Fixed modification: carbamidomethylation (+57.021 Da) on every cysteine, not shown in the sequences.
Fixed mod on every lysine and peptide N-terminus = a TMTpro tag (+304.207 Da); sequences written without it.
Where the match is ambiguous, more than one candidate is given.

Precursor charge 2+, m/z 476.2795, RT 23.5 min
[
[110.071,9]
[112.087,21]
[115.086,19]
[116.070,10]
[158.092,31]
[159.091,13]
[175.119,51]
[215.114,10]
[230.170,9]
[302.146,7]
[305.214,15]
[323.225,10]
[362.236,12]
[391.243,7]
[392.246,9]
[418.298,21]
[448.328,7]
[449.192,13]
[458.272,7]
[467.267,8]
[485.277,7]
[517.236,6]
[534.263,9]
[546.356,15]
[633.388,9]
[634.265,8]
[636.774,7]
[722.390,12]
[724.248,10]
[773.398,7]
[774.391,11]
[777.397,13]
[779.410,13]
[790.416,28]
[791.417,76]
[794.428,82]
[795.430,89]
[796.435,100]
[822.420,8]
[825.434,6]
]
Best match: LAGSSGR, probable, 95%
PTMs: only the fixed ones | Mass error: -2.7 ppm | Explained intensity: 24% | Protein match: Plakophilin-2 (PKP2, Q99959) | Taxon: Homo sapiens | Measured neutral mass: 950.544 Da | Order not fixed by the main ion series: A2-G3, S5-G6
Assignments: y1 (175.119), y6 (534.263), b1 (418.298), b3 (546.356), b4 (633.388), y1-NH3 (158.092), y2-NH3 (215.114), y3-NH3 (302.146), y6-NH3 (517.236), R-NH3 immonium (112.087), intact tag (305.214)

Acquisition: The sample originates from Homo sapiens. Proteins were proteolysed with trypsin. Peptides were fragmented with HCD and the spectra were recorded on Orbitrap Exploris 480.